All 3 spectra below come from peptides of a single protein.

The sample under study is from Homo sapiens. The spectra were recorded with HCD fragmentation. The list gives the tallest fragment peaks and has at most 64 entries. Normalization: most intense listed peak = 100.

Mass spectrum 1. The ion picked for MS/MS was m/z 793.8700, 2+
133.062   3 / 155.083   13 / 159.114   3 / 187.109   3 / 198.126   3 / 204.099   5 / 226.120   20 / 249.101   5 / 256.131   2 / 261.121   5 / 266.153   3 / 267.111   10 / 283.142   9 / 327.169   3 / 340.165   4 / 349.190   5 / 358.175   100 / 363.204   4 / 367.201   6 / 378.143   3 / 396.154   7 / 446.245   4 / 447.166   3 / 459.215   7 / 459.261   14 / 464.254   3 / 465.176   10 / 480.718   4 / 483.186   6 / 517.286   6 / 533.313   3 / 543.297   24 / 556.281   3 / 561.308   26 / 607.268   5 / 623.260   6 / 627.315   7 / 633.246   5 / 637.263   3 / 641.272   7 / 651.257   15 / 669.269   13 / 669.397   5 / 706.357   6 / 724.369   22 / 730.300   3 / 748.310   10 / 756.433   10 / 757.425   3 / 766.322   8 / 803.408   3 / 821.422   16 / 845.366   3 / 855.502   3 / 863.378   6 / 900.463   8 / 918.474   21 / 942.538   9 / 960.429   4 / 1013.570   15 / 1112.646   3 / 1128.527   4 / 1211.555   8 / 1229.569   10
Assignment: EHESWPPPPATPGAGG (99%)
Fragment ions:
358.175,y5+
561.308,internal-PPPPAT
724.369,y9+
918.474,y11+
226.120,internal-PGA
821.422,y10+
651.257,b5-H2O+
155.083,internal-PG
669.269,b5+
1229.569,b11+
748.310,b6-H2O+
465.176,b4-H2O+
267.111,b2+
283.142,internal-PGAG
766.322,b6+
900.463,y11-H2O+
1211.555,b11-H2O+
627.315,y8+
641.272,a5+
396.154,b3+
367.201,internal-PPAT
483.186,b4+
863.378,b7+
706.357,y9-H2O+
204.099,y3+
249.101,b2-H2O+
261.121,y4+
1128.527,b10+
960.429,b8+
480.718,b8++
363.204,internal-PPPA
378.143,b3-H2O+
464.254,internal-PPPAT
845.366,b7-H2O+
266.153,internal-PPA
133.062,y2+
327.169,internal-ATPG
803.408,y10-H2O+
256.131,internal-TPG

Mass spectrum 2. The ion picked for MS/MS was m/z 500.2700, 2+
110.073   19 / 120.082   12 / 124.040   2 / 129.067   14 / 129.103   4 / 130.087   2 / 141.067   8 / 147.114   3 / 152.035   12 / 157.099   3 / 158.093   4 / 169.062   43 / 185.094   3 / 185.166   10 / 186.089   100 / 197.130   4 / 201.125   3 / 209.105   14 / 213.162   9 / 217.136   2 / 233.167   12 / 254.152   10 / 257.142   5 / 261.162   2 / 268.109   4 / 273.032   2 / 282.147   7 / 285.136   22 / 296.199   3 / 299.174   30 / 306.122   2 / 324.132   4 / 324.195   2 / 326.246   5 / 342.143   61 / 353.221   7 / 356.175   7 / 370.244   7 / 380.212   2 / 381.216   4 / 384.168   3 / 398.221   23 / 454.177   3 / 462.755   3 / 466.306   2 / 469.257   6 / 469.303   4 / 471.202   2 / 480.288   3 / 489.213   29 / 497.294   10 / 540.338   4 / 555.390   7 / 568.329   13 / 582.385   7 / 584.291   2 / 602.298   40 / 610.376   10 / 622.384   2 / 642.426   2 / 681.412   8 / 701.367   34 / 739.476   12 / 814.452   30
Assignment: GQLVLFHAD (99%)
Fragment ions:
186.089,b2+
342.143,y3+
169.062,b2-NH3+
602.298,y5+
701.367,y6+
814.452,y7+
299.174,b3+
489.213,y4+
398.221,internal-LFH
285.136,internal-FH
110.073,imm(H)
209.105,internal-HA
233.167,internal-LF-CO
120.082,imm(F)
185.166,internal-LV-CO
497.294,internal-VLFH
213.162,internal-LV
356.175,internal-FHA
282.147,b3-NH3+
469.257,internal-LFHA
257.142,internal-FH-CO
326.246,internal-LVL
381.216,b4-NH3+
324.132,y3-H2O+
158.093,a2+
462.755,y8-H2O++
471.202,y4-H2O+
584.291,y5-H2O+
261.162,internal-LF

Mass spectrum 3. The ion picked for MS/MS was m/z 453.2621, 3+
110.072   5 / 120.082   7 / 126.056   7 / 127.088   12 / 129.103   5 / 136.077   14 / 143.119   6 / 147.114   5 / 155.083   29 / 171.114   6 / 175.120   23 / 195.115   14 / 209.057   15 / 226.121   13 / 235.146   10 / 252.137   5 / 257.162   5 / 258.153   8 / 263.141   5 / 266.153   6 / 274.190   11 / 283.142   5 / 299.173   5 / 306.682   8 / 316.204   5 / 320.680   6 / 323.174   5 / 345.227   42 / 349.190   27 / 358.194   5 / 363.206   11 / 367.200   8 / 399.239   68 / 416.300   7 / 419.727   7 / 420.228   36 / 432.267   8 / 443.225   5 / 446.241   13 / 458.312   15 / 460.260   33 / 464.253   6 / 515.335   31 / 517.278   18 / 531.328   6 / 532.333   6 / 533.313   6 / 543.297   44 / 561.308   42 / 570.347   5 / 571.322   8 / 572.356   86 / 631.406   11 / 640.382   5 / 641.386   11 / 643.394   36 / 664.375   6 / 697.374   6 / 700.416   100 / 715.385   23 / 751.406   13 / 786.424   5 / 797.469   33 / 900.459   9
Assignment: PPPPATPGAGGLAVR (99%)
Fragment ions:
700.416,y8+
572.356,y6+
399.239,y9++
543.297,b6-H2O+
561.308,b6+
345.227,y3+
643.394,y7+
797.469,y9+
460.260,b5+
515.335,y5+
155.083,internal-PG
175.120,y1+
715.385,b8+
458.312,y4+
195.115,b2+
226.121,internal-PGA
127.088,internal-PG-CO
363.206,internal-PPPA
274.190,y2+
900.459,b11+
367.200,internal-PPAT
432.267,a5+
464.253,internal-PPPAT
533.313,a6+
171.114,internal-GL
143.119,internal-GL-CO
266.153,internal-PPA
697.374,b8-H2O+
299.173,internal-AGGL
257.162,y2-NH3+
283.142,internal-PGAG
786.424,b9+

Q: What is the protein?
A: N-acetylglucosamine-1-phosphodiester alpha-N-acetylglucosaminidase (NAGPA, Q9UK23).

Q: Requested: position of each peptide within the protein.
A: EHESWPPPPATPGAGG (60-75), PPPPATPGAGGLAVR (65-79), GQLVLFHAD (249-257).

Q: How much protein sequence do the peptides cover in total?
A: Coverage 6% (29/515 residues).